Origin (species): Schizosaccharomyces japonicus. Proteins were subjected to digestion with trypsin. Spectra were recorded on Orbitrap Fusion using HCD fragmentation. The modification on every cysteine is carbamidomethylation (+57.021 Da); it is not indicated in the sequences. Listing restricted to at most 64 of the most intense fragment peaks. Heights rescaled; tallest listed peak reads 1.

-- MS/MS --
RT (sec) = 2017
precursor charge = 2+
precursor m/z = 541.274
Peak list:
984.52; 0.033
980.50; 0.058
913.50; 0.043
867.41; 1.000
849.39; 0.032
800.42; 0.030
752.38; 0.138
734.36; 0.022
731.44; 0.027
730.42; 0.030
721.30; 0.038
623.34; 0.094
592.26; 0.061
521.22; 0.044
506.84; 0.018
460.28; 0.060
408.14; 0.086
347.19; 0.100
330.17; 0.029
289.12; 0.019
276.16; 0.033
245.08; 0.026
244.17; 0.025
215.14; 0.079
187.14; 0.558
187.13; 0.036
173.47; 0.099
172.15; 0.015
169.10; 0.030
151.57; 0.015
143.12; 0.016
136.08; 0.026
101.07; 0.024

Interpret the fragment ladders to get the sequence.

Charge 2+ and m/z 541.274 put the neutral mass of the precursor at 1080.533 Da.

For the y series, read from the C-terminus and start from water plus a proton (19.018):
y2 276.16: +257.14 = tentatively E + K, or R + T, order unknown
y3 347.19: +71.03 = A
y4 460.28: +113.09 = L/I
y5 623.34: +163.06 = Y
y6 752.38: +129.04 = E
y7 867.41: +115.03 = D
y8 980.50: +113.09 = L/I
Gap from the last y ion to MH+: 101.04 = T

The b-ion series, read from the N-terminus, with a start of 1.007 (one proton):
b2 215.14: +214.13 = tentatively L/I + T, order unknown
b3 330.17: +115.03 = D

Sequence with mass gaps: TLDEYLA<257.14>. L = Leu or Ile.

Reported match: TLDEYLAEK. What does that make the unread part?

257.14 = EK (calculated 257.138)
Peptide mass: 1080.534 Da (calculated).

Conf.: firm, 99%
Marked peaks: Y immonium at 136.08 | a2 at 187.14 | b2 at 215.14 | internal-DE at 245.08 | y2 at 276.16 | b3 at 330.17 | y3 at 347.19 | internal-DEY at 408.14 | y4 at 460.28 | internal-LDEY at 521.22 | y5 at 623.34 | y6 at 752.38 | y7-H2O at 849.39 | y7 at 867.41 | y8 at 980.50